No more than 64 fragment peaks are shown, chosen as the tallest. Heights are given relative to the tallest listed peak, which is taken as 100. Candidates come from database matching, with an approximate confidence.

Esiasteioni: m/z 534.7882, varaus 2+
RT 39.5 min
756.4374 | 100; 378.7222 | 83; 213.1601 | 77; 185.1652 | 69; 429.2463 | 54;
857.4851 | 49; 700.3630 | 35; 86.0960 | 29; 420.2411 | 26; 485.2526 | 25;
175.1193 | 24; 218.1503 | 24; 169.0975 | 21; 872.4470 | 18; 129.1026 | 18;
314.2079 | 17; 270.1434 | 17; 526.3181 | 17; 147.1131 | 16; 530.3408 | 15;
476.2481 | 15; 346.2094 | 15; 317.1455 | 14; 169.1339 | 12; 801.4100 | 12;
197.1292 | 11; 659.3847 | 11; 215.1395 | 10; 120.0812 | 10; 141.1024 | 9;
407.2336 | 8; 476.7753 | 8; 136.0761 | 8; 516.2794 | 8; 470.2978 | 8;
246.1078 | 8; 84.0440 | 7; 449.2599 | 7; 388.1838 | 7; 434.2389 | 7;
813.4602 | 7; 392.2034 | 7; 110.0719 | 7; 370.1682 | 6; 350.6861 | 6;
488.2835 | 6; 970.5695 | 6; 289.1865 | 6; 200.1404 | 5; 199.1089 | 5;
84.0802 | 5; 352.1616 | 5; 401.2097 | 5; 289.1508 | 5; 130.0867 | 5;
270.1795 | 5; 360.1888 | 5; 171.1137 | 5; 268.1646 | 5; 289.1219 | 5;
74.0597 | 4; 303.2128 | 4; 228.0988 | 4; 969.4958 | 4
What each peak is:
| m/z | ion |
|---|---|
| 74.0597 | immonium T |
| 84.0440 | immonium E-H2O |
| 86.0960 | immonium L/I |
| 169.1339 | a_2 |
| 175.1193 | y_1 |
| 197.1292 | b_2 |
| 268.1646 | b_3 |
| 270.1434 | internal-PAT |
| 350.6861 | y_6++ |
| 392.2034 | y_7-H2O++ |
| 401.2097 | y_7++ |
| 476.2481 | y_9-H2O++ |
| 485.2526 | y_9++ |
| 488.2835 | y_4 |
| 700.3630 | y_6 |
| 801.4100 | y_7 |
| 872.4470 | y_8 |
| 969.4958 | y_9 |
Best hit: VPATPDEALR
Confidence in the match: 0.99
Other candidates: none
Theoretical neutral mass: 1067.5611 Da | Intensity explained: 23% | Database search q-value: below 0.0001 | Source protein: Rab GDP dissociation inhibitor (GDIC1, D8LRP8) | Position in protein: 148-157 | Organism: Ectocarpus siliculosus | Observed mass: 1067.562 Da | Residues the ladder does not order: P5-D6, E7-L9

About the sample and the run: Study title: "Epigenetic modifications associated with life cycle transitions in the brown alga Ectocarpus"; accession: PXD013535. Sample source (organism): Ectocarpus siliculosus. Experimental condition: strain: Ec32; material: histones from isolated nuclei; extract: acid-extracted histones, SDS-PAGE gel band, protease digest. Digestion of the proteins employed trypsin. Spectra from Q Exactive HF-X, fragmentation method HCD.